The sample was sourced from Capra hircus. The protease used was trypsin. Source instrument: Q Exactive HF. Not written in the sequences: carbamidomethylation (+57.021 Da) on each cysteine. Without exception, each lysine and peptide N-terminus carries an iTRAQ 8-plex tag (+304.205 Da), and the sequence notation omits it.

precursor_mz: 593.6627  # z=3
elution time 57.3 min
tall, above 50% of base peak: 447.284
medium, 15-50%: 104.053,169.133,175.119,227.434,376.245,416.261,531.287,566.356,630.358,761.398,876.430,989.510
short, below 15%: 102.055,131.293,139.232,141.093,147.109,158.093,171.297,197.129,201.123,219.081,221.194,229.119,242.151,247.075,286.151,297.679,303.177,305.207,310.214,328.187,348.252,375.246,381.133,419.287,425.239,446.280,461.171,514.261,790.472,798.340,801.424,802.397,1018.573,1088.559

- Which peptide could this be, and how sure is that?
  AAFPVLDMVDLQR (99%)

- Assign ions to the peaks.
  y1 175.119; y2 303.177; y3 416.261; y4 531.287; y5 630.358; y6 761.398; y7 876.430; y8 989.510; y9 1088.559; b1 376.245; b2 447.284; b5 790.472; b7 1018.573; y1-NH3 158.093; y2-NH3 286.151; y4-NH3 514.261; a1 348.252; a2 419.287; a3 566.356; internal PV-CO 169.133; internal PV 197.129; internal LD-CO 201.123; internal DM-CO 219.081; internal LD 229.119; internal LQ 242.151; internal DM 247.075; internal PVL 310.214; internal VLD 328.187; internal PVLD 425.239; internal DMVD 461.171; M immonium 104.053